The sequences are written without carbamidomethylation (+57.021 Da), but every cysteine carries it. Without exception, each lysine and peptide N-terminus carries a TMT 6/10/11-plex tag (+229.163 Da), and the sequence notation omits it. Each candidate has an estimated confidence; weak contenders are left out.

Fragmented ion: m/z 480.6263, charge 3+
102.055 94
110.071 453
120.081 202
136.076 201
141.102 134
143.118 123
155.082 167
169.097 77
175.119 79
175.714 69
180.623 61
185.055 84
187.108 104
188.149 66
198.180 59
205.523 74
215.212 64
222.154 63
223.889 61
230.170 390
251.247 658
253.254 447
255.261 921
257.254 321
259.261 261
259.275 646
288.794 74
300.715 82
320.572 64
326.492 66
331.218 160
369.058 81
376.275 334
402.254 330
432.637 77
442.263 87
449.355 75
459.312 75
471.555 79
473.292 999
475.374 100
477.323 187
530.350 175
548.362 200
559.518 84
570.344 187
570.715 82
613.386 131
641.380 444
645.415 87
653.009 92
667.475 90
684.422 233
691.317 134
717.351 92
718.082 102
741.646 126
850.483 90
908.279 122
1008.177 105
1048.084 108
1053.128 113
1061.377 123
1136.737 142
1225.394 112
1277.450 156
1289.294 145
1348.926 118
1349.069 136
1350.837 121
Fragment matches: whole tag (230.170); b1 (331.218); y1 (376.275); b2 (402.254); y2-H2O (459.312); b3 (473.292); y2 (477.323); y3-H2O (530.350); y3 (548.362); b4 (570.344); a5 (613.386); b5 (641.380); y4 (645.415); y5-H2O (684.422)
ID: TAAPAPGPATK
Certainty: secure
Also possible: none found
Molecular formula: C59[13C]8H112N14[15N]2O18 | Calculated monoisotopic mass: 1438.8550 Da | Intensity explained: 31% | Bonds covered: 9 of 10 | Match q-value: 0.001 | Protein match: Transglutaminase-like domain-containing protein (MGAL_10B086807, A0A8B6H439) | Order not fixed by the main ion series: P6-G7

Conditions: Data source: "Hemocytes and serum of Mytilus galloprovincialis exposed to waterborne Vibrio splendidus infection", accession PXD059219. Sample organism: Mytilus galloprovincialis. Conditions of this sample: run type: fraction series; material: hemocytes; tmt mix: 5 control and 5 Vibrio splendidus infected pools; fraction: high pH fraction 5. Digest: trypsin. The experiment used LTQ Orbitrap Elite as its mass spectrometer.